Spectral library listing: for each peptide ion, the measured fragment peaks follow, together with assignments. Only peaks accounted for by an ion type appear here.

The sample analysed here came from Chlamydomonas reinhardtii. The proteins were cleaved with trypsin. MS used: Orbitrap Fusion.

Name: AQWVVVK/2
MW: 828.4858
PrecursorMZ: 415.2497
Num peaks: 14
72.081 100 immonium V
84.081 36 immonium K-NH3
101.071 71 immonium Q
129.102 70 y1-H2O+
130.086 44 y1-NH3+
147.112 97 y1+
159.091 16 immonium W
183.076 82 b2-NH3+
200.102 69 b2+
246.180 72 y2+
345.248 64 y3+
385.220 66 int. WVV
444.315 23 y4+
630.392 61 y5+
Confidence: 99%

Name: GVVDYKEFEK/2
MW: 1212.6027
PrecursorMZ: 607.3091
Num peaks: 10
129.102 100 a2+
136.076 47 immonium Y
147.113 17 y1+
157.097 28 b2+
276.155 13 y2+
529.263 79 y8++
680.362 25 y5+
843.423 34 y6+
958.453 69 y7+
1057.521 42 y8+
Confidence: 99%

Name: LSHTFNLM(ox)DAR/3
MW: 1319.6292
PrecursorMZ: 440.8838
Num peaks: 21
110.071 15 immonium H
120.081 15 immonium F
175.119 25 y1+
225.098 21 int. SH
239.114 8 int. HT
246.156 100 y2+
279.156 10 y5-CH4SO++
311.154 9 y5++
338.182 14 b3+
350.673 7 b6++
361.183 46 y3+
419.550 13 p-CH4SO+++
421.218 6 b4-H2O+
439.230 8 b4+
444.220 28 y4-CH4SO+
508.217 47 y4+
557.302 7 y5-CH4SO+
568.288 6 b5-H2O+
586.298 7 b5+
683.313 8 b6-NH3+
700.342 22 b6+
Confidence: 99%

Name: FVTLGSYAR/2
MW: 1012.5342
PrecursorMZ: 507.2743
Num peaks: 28
120.081 33 immonium F
136.076 2 immonium Y
158.092 1 y1-NH3+
173.129 1 int. VT-CO
175.119 5 y1+
187.144 14 int. TL-CO
197.129 1 int. TL-H2O
201.123 2 int. VT
215.139 4 int. TL
219.149 67 a2+
246.156 2 y2+
247.144 19 b2+
330.181 9 b3-H2O+
348.191 10 b3+
375.201 1 y7-H2O++
392.192 2 y3-NH3+
409.219 1 y3+
424.735 4 y8-H2O++
443.265 2 b4-H2O+
496.251 4 y4+
498.269 6 p-H2O++
535.261 1 y5-H2O+
536.247 2 y5-NH3+
553.273 52 y5+
666.357 25 y6+
749.393 2 y7-H2O+
767.404 100 y7+
866.472 5 y8+
Confidence: 99%

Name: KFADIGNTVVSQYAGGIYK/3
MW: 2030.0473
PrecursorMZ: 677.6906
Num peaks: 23
120.081 16 immonium F
129.102 31 y1-H2O+
136.076 23 immonium Y
147.113 20 y1+
216.098 30 int. NT
310.176 41 y2+
415.213 45 b8-H2O++
424.219 30 b8++
441.722 16 y8-NH3++
462.234 20 b4+
485.237 17 y9-NH3++
537.303 40 y5+
543.287 16 y10++
608.340 67 y6+
632.342 16 b6+
771.403 76 y7+
829.420 41 b8-H2O+
847.430 69 b8+
899.462 21 y8+
928.485 17 b9-H2O+
946.499 58 b9+
986.493 100 y9+
1085.563 95 y10+
Confidence: 99%